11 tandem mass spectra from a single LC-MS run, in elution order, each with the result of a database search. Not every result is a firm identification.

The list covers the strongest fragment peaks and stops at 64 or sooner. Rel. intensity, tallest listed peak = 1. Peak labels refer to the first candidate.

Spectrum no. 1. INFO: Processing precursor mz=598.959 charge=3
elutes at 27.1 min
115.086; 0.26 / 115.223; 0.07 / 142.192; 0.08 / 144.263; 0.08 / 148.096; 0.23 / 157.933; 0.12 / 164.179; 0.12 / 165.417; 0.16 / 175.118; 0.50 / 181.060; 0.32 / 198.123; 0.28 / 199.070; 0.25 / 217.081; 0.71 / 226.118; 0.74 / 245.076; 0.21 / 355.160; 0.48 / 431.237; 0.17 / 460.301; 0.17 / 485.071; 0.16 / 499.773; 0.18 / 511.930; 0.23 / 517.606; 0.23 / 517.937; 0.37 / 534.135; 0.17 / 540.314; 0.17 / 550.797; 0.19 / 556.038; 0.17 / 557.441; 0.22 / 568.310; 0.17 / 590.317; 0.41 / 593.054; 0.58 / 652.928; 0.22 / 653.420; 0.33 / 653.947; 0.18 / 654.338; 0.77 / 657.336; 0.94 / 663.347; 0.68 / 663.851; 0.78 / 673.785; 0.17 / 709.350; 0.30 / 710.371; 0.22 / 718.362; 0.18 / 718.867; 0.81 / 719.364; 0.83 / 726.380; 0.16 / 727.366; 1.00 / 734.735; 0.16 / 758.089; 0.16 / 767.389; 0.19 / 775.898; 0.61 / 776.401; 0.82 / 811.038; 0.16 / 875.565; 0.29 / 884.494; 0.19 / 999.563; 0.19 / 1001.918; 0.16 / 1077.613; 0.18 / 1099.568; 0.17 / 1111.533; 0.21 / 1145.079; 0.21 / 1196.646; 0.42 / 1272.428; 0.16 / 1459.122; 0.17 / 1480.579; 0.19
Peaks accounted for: 175.12 y1 +R; 431.24 y3 +QQ; 657.34 y5 +PE; 884.49 y7 +K[Dimethyl]A; 499.77 y8(2+) +N; 1099.57 y9 +T; 1196.65 y10 +P; 663.35 y11(2+) +E; 727.37 y12(2+) +Q; 775.90 y13(2+) +P; 517.61 y13(3+); 245.08 b2 +DE; 710.37 y6-H2O; 590.32 y10-NH3(2+); 654.34 y11-H2O(2+); 718.36 y12-H2O(2+); 718.87 y12-NH3(2+); 767.39 y13-NH3(2+); 217.08 a2; 198.12 internal PQ-CO; 226.12 internal PQ; 355.16 internal EPQ; 540.31 internal PTNK[Dimethyl]A; 517.94 y13(3+) isotope; 663.85 y11(2+) isotope; 719.36 y12-NH3(2+) isotope; 776.40 y13(2+) isotope
Candidate: DEPQEPTNK[Dimethyl]APEQQR 0.90
PTMs: dimethylation on K9
Backbone bonds with an ion: 10 of 14

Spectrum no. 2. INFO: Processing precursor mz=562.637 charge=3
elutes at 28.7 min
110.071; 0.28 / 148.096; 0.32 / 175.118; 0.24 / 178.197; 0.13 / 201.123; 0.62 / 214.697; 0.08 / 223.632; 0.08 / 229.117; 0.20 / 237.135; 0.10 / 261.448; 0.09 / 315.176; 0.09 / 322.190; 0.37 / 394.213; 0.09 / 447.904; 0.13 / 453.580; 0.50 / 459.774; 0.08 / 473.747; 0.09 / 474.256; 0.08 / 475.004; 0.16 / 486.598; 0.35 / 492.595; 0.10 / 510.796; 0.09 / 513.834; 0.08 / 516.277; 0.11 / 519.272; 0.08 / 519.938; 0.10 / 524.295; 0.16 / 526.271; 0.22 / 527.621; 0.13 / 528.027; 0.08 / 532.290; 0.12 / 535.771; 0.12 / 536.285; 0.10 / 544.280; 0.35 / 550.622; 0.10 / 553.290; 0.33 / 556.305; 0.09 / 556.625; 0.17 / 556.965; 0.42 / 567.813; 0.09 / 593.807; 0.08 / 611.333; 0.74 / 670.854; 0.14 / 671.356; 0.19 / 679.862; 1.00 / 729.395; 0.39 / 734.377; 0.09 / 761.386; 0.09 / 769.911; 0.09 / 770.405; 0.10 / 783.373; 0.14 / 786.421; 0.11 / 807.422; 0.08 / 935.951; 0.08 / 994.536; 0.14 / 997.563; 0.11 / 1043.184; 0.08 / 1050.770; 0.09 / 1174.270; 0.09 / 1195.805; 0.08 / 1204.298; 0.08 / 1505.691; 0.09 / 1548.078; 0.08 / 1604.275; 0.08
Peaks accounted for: 175.12 y1 +R; 322.19 y2 +F; 510.80 y7(2+); 567.81 y8(2+) +N; 611.33 y9(2+) +S; 679.86 y10(2+) +H; 453.58 y10(3+); 729.40 y11(2+) +V; 486.60 y11(3+); 524.30 y12(3+) +L; 229.12 b2 +DL; 670.85 y10-H2O(2+); 671.36 y10-NH3(2+); 201.12 a2; 556.63 prec-H2O(3+); 556.97 prec-NH3(3+); 237.14 internal VH; 110.07 Imm-H
Candidate: DLVHSNK[Dimethyl]K[Dimethyl]EQEFR 0.85
PTMs: dimethylation on K7 and dimethylation on K8
Backbone bonds with an ion: 8 of 12

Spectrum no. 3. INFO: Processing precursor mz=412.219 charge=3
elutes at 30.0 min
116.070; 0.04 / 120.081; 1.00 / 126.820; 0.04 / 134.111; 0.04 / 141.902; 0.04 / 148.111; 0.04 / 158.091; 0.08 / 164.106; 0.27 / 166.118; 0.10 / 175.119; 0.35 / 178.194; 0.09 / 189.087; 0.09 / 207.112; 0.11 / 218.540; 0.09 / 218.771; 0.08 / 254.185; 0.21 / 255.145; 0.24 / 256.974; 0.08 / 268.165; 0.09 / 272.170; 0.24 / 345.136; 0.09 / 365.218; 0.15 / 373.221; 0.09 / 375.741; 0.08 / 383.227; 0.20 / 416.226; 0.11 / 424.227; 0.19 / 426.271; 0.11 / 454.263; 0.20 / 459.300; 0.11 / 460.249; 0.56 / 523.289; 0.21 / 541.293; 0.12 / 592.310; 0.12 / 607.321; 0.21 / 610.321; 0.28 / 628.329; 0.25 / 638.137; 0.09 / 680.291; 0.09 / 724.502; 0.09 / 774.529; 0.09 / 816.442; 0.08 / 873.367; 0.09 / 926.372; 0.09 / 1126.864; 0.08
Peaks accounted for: 175.12 y1 +R; 272.17 y2 +P; 373.22 y3 +T; 460.25 y4 +S; 607.32 y5 +F; 254.19 b2 +K[Dimethyl]P; 383.23 b3 +E; 454.26 b4 +A; 541.29 b5 +S; 628.33 b6 +S; 158.09 y1-NH3; 255.15 y2-NH3; 365.22 b3-H2O; 523.29 b5-H2O; 610.32 b6-H2O; 426.27 a4; 189.09 internal ST; 120.08 Imm-F
Candidate: K[Dimethyl]PEASSFSTPR 0.85
PTMs: dimethylation on K1
Backbone bonds with an ion: 9 of 10

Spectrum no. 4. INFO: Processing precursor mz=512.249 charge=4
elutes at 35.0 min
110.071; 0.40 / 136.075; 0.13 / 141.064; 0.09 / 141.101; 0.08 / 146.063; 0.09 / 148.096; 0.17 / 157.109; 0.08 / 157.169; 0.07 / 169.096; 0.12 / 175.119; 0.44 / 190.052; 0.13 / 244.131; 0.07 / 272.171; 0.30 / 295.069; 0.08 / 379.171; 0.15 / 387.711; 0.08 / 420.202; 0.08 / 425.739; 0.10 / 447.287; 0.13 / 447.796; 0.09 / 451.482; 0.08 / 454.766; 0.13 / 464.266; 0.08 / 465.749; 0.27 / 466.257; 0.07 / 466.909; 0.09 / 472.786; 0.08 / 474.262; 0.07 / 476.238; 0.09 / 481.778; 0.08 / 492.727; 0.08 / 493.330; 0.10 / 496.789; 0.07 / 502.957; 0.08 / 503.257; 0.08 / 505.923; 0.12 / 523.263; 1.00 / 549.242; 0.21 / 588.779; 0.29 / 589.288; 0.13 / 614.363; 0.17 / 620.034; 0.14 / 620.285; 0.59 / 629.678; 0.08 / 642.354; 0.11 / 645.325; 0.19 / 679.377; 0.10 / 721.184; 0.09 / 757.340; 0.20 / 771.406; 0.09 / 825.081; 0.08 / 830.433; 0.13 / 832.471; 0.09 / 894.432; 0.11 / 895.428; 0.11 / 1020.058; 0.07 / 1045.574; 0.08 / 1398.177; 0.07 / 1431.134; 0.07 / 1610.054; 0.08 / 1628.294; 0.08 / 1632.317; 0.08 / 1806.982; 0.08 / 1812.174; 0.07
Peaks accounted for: 175.12 y1 +R; 420.20 y3 +NM; 549.24 y4 +E; 620.29 y5 +A; 757.34 y6 +H; 379.17 y6(2+); 465.75 b8(2+); 523.26 b9(2+) +D; 588.78 b10(2+) +M; 645.33 b11(2+) +I; 476.24 b12(3+) +H; 157.11 y1-H2O; 492.73 y8-NH3(2+); 110.07 Imm-H
Candidate: DESK[Dimethyl]K[Dimethyl]TANDMIHAENMR 0.80

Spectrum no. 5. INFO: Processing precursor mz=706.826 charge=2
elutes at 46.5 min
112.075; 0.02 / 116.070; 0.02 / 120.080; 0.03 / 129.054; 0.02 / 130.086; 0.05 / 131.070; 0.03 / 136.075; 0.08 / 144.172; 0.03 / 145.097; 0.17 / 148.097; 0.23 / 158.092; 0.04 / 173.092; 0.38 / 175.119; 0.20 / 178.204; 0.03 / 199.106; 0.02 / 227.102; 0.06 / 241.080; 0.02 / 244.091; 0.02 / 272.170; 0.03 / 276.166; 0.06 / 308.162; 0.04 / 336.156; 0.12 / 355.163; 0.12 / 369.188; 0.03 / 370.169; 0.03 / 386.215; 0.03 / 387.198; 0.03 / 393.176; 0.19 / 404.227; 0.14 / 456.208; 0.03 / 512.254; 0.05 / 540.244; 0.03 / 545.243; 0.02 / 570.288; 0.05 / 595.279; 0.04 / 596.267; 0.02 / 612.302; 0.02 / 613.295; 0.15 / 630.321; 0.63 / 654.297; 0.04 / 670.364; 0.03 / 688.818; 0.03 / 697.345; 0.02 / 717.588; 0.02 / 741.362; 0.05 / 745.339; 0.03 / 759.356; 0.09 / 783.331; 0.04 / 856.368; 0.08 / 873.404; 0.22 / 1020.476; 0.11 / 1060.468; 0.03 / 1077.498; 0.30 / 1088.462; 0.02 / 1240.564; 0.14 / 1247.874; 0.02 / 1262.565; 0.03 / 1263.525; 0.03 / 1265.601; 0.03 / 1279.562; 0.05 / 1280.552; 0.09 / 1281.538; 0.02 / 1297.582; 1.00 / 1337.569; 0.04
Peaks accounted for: 175.12 y1 +R; 276.17 y2 +T; 404.23 y3 +Q; 630.32 y5 +PE; 759.36 y6 +E; 873.40 y7 +N; 1020.48 y8 +F; 1077.50 y9 +G; 1240.56 y10 +Y; 1297.58 y11 +G; 116.07 b1 +[Dimethyl]-S; 173.09 b2 +G; 336.16 b3 +Y; 393.18 b4 +G; 540.24 b5 +F; 654.30 b6 +N; 783.33 b7 +E; 158.09 y1-NH3; 386.22 y3-H2O; 387.20 y3-NH3; 612.30 y5-H2O; 613.30 y5-NH3; 741.36 y6-H2O; 856.37 y7-NH3; 1060.47 y9-NH3; 1279.56 y11-H2O; 1280.55 y11-NH3; 145.10 a2; 308.16 a3; 512.25 a5; 199.11 internal EP-CO; 227.10 internal EP; 244.09 internal NE; 355.16 internal PEQ; 456.21 internal PEQT; 120.08 Imm-F; 136.08 Imm-Y
Candidate: [Dimethyl]-SGYGFNEPEQTR 0.90
PTMs: dimethylation on the N-terminus
Backbone bonds with an ion: 10 of 11

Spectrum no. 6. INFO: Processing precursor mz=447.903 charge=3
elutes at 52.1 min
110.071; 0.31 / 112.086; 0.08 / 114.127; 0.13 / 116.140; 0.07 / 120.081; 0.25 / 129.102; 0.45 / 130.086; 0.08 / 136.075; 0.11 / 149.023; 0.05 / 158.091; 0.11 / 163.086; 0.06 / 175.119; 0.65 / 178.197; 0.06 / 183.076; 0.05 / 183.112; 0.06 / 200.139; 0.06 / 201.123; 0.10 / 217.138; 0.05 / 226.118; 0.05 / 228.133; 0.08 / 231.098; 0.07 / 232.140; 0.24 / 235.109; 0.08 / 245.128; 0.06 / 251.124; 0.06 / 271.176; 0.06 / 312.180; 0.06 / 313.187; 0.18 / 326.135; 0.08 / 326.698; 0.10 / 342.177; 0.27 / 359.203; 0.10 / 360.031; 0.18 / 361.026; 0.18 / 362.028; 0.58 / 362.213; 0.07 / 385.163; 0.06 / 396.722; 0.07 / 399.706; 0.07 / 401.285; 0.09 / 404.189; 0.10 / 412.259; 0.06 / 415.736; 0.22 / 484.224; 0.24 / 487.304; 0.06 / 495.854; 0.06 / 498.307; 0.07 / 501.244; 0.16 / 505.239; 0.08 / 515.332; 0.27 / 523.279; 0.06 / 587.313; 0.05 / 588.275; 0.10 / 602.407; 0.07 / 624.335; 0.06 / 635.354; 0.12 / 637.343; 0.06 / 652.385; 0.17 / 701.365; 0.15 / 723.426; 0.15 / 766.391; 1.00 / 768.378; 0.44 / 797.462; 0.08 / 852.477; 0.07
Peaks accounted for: 175.12 y1 +R; 401.29 y3 +IL; 515.33 y4 +N; 652.39 y5 +H; 326.70 y5(2+); 723.43 y6 +A; 362.21 y6(2+); 852.48 y7 +E; 228.13 b2 +[Dimethyl]-QA; 158.09 y1-NH3; 271.18 y2-NH3; 498.31 y4-NH3; 635.35 y5-NH3; 326.14 b3-NH3; 129.10 a1; 200.14 a2; 110.07 Imm-H; 112.09 Imm-R-NH3; 120.08 Imm-F
Candidate: [Dimethyl]-QADFEAHNILR 0.90
PTMs: dimethylation on the N-terminus
Backbone bonds with an ion: 7 of 10

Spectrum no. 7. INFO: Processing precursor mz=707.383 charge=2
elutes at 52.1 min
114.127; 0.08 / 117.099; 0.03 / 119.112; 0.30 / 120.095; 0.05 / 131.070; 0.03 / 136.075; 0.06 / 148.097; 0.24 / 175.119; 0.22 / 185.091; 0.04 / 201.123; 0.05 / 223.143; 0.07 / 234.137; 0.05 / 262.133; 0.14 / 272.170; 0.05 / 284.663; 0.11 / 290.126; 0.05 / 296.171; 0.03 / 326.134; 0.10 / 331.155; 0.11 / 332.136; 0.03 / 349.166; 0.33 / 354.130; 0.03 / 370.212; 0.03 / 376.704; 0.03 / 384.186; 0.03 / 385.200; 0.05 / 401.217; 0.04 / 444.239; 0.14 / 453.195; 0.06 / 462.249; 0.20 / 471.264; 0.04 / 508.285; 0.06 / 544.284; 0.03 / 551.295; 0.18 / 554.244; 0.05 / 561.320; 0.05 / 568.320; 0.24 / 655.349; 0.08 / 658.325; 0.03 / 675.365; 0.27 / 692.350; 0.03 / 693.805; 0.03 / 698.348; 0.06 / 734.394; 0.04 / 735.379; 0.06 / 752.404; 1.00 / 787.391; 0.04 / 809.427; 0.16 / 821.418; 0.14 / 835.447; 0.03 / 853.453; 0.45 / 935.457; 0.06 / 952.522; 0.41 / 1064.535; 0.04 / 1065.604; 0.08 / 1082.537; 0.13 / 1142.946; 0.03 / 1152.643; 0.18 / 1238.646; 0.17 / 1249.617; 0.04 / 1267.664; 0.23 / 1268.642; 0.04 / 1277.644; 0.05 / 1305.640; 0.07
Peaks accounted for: 175.12 y1 +R; 471.26 y4 +PQA; 568.32 y5 +P; 655.35 y6 +S; 752.40 y7 +P; 376.70 y7(2+); 853.45 y8 +T; 952.52 y9 +V; 1065.60 y10 +I; 1152.64 y11 +S; 1267.66 y12 +D; 262.13 b2 +[Dimethyl:2H(4)]-ND; 349.17 b3 +S; 462.25 b4 +I; 561.32 b5 +V; 551.30 y5-NH3; 734.39 y7-H2O; 735.38 y7-NH3; 835.45 y8-H2O; 331.16 b3-H2O; 332.14 b3-NH3; 444.24 b4-H2O; 119.11 a1; 234.14 a2; 185.09 internal PS; 201.12 internal SI
Candidate: [Dimethyl:2H(4)]-NDSIVTPSPPQAR 0.90
PTMs: a deuterated dimethyl label on the N-terminus
Backbone bonds with an ion: 10 of 12

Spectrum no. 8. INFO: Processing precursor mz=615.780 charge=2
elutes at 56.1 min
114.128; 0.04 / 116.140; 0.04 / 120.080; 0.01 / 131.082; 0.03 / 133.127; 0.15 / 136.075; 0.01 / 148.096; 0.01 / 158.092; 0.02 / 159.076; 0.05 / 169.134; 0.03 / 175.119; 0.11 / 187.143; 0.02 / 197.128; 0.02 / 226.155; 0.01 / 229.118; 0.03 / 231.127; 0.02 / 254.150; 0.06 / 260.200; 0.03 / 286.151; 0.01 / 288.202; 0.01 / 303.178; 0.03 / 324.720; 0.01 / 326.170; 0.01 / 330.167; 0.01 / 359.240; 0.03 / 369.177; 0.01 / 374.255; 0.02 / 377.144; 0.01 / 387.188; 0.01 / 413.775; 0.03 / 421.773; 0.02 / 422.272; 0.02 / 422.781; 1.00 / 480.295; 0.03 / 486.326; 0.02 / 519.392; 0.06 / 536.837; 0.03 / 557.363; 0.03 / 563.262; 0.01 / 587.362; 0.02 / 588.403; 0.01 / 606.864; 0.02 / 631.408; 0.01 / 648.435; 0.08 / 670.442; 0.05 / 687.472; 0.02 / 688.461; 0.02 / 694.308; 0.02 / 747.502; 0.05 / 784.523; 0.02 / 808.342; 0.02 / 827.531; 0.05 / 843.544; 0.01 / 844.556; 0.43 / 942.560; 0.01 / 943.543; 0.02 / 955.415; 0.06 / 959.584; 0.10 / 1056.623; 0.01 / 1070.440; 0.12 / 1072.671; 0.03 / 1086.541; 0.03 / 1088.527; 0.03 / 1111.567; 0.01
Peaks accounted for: 175.12 y1 +R; 303.18 y2 +Q; 563.26 y4 +ME; 694.31 y5 +M; 808.34 y6 +N; 955.42 y7 +F; 1070.44 y8 +D; 158.09 y1-NH3; 286.15 y2-NH3; 133.13 a1; 120.08 Imm-F
Candidate: [Dimethyl:2H(4)]-QDFNMMEQR 0.75

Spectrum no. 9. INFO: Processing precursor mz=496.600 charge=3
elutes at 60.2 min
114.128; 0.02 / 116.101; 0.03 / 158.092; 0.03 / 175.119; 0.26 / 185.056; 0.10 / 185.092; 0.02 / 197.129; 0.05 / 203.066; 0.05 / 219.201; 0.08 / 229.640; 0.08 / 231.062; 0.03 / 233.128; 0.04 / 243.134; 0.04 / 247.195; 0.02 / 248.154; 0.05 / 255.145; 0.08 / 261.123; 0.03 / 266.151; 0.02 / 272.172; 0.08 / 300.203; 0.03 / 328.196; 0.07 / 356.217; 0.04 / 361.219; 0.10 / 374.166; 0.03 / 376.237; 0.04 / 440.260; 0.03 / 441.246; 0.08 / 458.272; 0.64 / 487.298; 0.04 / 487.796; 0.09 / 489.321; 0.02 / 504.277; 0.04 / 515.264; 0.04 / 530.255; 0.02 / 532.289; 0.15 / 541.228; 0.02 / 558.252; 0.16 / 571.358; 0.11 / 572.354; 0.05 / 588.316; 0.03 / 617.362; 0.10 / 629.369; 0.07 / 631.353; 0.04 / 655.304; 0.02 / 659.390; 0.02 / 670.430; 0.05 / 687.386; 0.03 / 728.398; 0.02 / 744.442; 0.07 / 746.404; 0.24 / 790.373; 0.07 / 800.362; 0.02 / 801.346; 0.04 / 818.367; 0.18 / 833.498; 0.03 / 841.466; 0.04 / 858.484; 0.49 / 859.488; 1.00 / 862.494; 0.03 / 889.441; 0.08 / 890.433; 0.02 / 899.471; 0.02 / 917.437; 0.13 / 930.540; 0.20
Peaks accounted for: 175.12 y1 +R; 361.22 y3 +SV; 458.27 y4 +P; 229.64 y4(2+); 571.36 y5 +L; 670.43 y6 +V; 930.54 y8 +PY; 572.35 y10(2+) +GK[Dimethyl]; 629.37 y11(2+) +N; 231.06 b2 +DD; 558.25 b5 +NGK[Dimethyl]; 655.30 b6 +P; 818.37 b7 +Y; 917.44 b8 +V; 158.09 y1-NH3; 440.26 y4-H2O; 441.25 y4-NH3; 541.23 b5-NH3; 800.36 b7-H2O; 801.35 b7-NH3; 203.07 a2; 530.26 a5; 790.37 a7; 889.44 a8; 328.20 internal NGK[Dimethyl]
Candidate: DDNGK[Dimethyl]PYVLPSVR 0.85
PTMs: dimethylation on K5
Backbone bonds with an ion: 9 of 12

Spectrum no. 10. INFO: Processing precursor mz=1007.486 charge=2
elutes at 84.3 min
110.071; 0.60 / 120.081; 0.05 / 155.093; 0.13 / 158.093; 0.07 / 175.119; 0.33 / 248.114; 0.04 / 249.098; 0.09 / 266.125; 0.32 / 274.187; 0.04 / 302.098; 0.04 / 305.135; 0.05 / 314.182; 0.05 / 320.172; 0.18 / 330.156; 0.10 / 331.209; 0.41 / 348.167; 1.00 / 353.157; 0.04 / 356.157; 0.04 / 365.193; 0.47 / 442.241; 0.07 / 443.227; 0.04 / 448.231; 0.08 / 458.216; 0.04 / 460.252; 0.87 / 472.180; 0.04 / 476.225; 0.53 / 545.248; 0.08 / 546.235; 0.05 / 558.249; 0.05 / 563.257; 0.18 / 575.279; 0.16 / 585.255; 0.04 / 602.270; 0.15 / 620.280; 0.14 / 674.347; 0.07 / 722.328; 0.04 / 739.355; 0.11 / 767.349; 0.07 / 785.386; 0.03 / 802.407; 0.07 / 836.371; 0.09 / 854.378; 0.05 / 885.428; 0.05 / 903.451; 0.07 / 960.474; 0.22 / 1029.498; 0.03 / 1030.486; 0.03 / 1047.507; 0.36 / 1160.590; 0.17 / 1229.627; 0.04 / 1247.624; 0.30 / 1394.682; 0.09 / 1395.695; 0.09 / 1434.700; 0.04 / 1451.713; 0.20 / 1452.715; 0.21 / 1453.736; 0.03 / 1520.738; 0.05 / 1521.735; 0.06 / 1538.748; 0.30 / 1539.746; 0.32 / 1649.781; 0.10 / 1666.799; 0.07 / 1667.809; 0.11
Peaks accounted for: 175.12 y1 +R; 274.19 y2 +V; 331.21 y3 +G; 460.25 y4 +E; 575.28 y5 +D; 674.35 y6 +V; 802.41 y7 +Q; 903.45 y8 +T; 960.47 y9 +G; 1047.51 y10 +S; 1160.59 y11 +L; 1247.62 y12 +S; 1394.68 y13 +F; 1451.71 y14 +G; 1538.75 y15 +S; 1666.80 y16 +Q; 348.17 b3 +N[Ammonia-loss]LH; 476.23 b4 +Q; 563.26 b5 +S; 620.28 b6 +G; 767.35 b7 +F; 854.38 b8 +S; 158.09 y1-NH3; 314.18 y3-NH3; 442.24 y4-H2O; 443.23 y4-NH3; 558.25 y5-NH3; 785.39 y7-NH3; 1029.50 y10-H2O; 1030.49 y10-NH3; 1520.74 y15-H2O; 1649.78 y16-NH3; 330.16 b3-H2O; 458.22 b4-H2O; 545.25 b5-H2O; 546.24 b5-NH3; 602.27 b6-H2O; 836.37 b8-H2O; 320.17 a3; 448.23 a4; 739.36 a7; 266.13 internal HQ; 302.10 internal DEG; 353.16 internal HQS; 110.07 Imm-H; 120.08 Imm-F; 1395.70 y13 isotope; 1452.72 y14 isotope; 1521.74 y15-H2O isotope; 1539.75 y15 isotope; 1667.81 y16 isotope
Candidate: N[Ammonia-loss]LHQSGFSLSGTQVDEGVR 0.70

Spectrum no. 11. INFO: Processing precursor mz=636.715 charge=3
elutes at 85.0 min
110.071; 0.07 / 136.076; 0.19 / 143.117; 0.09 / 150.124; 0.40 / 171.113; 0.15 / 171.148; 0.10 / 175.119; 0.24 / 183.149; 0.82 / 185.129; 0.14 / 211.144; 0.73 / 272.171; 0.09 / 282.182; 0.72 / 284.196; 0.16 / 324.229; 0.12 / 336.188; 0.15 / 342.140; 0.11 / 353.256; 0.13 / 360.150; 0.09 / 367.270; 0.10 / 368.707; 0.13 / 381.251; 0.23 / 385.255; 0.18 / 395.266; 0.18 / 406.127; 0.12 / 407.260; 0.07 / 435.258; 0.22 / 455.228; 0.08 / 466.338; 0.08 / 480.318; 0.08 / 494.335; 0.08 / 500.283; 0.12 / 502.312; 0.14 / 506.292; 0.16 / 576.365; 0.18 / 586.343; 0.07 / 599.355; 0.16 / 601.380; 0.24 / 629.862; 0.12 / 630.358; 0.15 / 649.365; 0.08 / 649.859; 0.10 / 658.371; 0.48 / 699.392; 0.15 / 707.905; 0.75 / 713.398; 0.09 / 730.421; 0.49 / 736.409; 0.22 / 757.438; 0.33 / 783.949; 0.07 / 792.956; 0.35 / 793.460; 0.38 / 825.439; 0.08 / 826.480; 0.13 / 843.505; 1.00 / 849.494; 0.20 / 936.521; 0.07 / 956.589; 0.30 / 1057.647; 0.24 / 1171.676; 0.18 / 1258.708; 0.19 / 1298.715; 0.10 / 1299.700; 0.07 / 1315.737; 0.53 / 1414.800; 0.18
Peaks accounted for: 175.12 y1 +R; 502.31 y4 +NGK[Dimethyl]; 601.38 y5 +V; 730.42 y6 +E; 843.51 y7 +I; 956.59 y8 +I; 1057.65 y9 +T; 1171.68 y10 +N; 586.34 y10(2+); 1258.71 y11 +S; 629.86 y11(2+); 1315.74 y12 +G; 658.37 y12(2+); 1414.80 y13 +V; 707.91 y13(2+); 757.44 y14(2+) +V; 792.96 y15(2+) +A; 849.49 y16(2+) +L; 211.14 b2 +LP; 324.23 b3 +L; 395.27 b4 +A; 494.34 b5 +V; 713.40 y6-NH3; 826.48 y7-NH3; 1298.72 y12-NH3; 649.37 y12-H2O(2+); 649.86 y12-NH3(2+); 699.39 y13-NH3(2+); 783.95 y15-H2O(2+); 183.15 a2; 367.27 a4; 466.34 a5; 143.12 internal AV-CO; 171.11 internal AV; 185.13 internal LA; 282.18 internal PLA; 284.20 internal LAV; 360.15 internal GSNT; 381.25 internal PLAV; 480.32 internal PLAVV; 630.36 y11(2+) isotope; 793.46 y15(2+) isotope
Candidate: LPLAVVGSNTIIEVNGK[Dimethyl]R 0.85
PTMs: dimethylation on K17
Backbone bonds with an ion: 14 of 17

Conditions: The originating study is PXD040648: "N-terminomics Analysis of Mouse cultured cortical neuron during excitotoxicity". Organism of origin: Mus musculus. The study asks which neuronal proteins are proteolytically processed during glutamate-induced excitotoxicity, using N-terminomics (TAILS) on cultured mouse cortical neurons. Untreated neurons and neurons treated with 100 µM glutamate, with or without 20 µM calpeptin, for 30 or 240 min were differentially dimethyl-labelled and combined 1:1, in three biological replicates. These runs appear to be fractions of a calpeptin plus glutamate, 240 min, replicate 3 mix. The proteins were cleaved with trypsin. Mass spectrometer: LTQ Orbitrap. Fragmentation method: HCD.